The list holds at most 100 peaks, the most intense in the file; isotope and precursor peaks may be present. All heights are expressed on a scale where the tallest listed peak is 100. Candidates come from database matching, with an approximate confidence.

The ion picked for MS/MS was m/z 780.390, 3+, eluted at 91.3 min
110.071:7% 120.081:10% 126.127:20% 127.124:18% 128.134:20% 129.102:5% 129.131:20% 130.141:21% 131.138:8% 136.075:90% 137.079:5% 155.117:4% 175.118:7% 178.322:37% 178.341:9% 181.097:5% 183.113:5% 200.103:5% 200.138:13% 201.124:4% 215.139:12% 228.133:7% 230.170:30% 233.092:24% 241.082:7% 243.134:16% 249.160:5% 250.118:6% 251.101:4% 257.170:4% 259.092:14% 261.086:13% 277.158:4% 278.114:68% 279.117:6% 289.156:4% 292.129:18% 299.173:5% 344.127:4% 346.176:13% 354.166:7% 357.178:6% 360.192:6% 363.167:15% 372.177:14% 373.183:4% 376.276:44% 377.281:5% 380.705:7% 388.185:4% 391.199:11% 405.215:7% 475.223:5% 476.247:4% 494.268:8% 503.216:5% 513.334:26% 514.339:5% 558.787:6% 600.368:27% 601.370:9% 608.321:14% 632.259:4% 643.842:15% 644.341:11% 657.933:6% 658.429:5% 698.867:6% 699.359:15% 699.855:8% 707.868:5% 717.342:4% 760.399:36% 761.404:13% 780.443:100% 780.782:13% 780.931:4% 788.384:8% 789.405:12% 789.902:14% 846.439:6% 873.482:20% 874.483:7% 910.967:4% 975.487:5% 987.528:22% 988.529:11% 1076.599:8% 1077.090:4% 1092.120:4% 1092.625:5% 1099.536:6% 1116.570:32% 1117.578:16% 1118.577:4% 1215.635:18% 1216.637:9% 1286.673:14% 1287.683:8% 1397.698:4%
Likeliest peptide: YNLEELYQAVENLC[Carbamidomethyl]SHK[TMT6plex] (very high, 99%)
PTMs: carbamidomethylation on C14 and a TMT 6/10/11-plex tag on K17; Formula: C100[13C]4H160N25[15N]O33S; Theoretical neutral mass: 2338.1466 Da; Matched intensity: 75%; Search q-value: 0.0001; Organism: Homo sapiens; Observed mass: 2338.148 Da; Stretches of unproven order: Y1-N2, E4-L6
Fragment ions: y1 (376.276); y2 (513.334); y2^2 (257.170); y3 (600.368); y4 (760.399); y4^2 (380.705); y5 (873.482); y6 (987.528); y6^2 (494.268); y7 (1116.570); y7^2 (558.787); y8 (1215.635); y8^2 (608.321); y9 (1286.673); y9^2 (643.842); y10^2 (707.868); y11^2 (789.405); b2 (278.114); b3 (391.199); y7-NH3 (1099.536); y10-NH3 (1397.698); y10-H2O^2 (698.867); y10-NH3^2 (699.359); b2-NH3 (261.086); b4-NH3 (503.216); b5-NH3 (632.259); a2 (250.118); internal QA (200.103); internal NL-CO (200.138); internal LE-CO (215.139); internal NL (228.133); internal EE-H2O (241.082); internal LE (243.134); internal LY-CO (249.160); internal EE (259.092); internal LY (277.158); internal YQ (292.129); internal QAV (299.173); internal LEE-H2O (354.166); internal NLE (357.178); internal YQA (363.167); internal LEE (372.177); internal LYQ (405.215); imm. H (110.071); imm. Y (136.075); tag ion (230.170); reporter ion (126.127); reporter ion (127.124); reporter ion (128.134); reporter ion (129.131); reporter ion (130.141); reporter ion (131.138); imm. Y+i (137.079); b2+i (279.117); internal LEE+i (373.183); y1+i (377.281); y2+i (514.339); y3+i (601.370); y9^2+i (644.341); y10-NH3^2+i (699.855); y4+i (761.404); y11^2+i (789.902); y5+i (874.483); y6+i (988.529); y7+i (1117.578); y7+2i (1118.577); y8+i (1216.637); y9+i (1287.683)

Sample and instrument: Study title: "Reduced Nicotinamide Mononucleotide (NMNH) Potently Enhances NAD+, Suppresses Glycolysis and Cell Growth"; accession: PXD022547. The specimen is from Homo sapiens. Sample conditions: material: cultured cells. Proteolytic enzyme: trypsin. Precursors were fragmented using HCD; instrument: Orbitrap Fusion Lumos.